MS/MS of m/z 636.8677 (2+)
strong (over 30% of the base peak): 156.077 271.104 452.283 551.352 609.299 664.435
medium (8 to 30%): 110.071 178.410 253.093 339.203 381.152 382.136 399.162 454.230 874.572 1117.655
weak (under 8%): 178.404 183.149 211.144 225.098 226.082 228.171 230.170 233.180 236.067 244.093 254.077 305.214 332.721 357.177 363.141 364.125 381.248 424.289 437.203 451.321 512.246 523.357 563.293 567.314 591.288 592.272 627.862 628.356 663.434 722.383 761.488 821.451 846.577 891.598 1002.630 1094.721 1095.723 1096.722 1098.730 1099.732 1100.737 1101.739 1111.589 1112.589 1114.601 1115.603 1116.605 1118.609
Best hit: (+304.21)-FVLPLQDH, probability 99%
Mods: a TMTpro tag on the N-terminus; Formula: C54[13C]7H94N12[15N]2O15; Monoisotopic mass: 1271.7199 Da; Bond coverage: 7 of 7; Taxon: Homo sapiens
Identified fragments:
ion	m/z
b3	664.435
b2	551.352
y1	156.077
y5	609.299
y2	271.104
b1	452.283
H immonium	110.071
y3-NH3	382.136
b5	874.572
int(PLQD)	454.230
y2-H2O	253.093
b7	1117.655
y3-H2O	381.152
int(PLQ)	339.203
y3	399.162
a2	523.357
a5	846.577
a1	424.289
int(LP)	211.144
int(LP-CO)	183.149
y5-H2O	591.288
b4	761.488
y6	722.383
b6	1002.630
y5-NH3	592.272
y4	512.246
intact tag	305.214
int(QD)	244.093
p-NH3 2+	628.356
p-H2O 2+	627.862
y7	821.451
int(LQD)	357.177

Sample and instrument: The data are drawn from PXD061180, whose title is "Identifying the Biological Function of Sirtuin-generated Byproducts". The sample is from Homo sapiens. The peptides come from proteins digested with trypsin. Mass spectrometer: Orbitrap Fusion Lumos. Fragmentation method: HCD.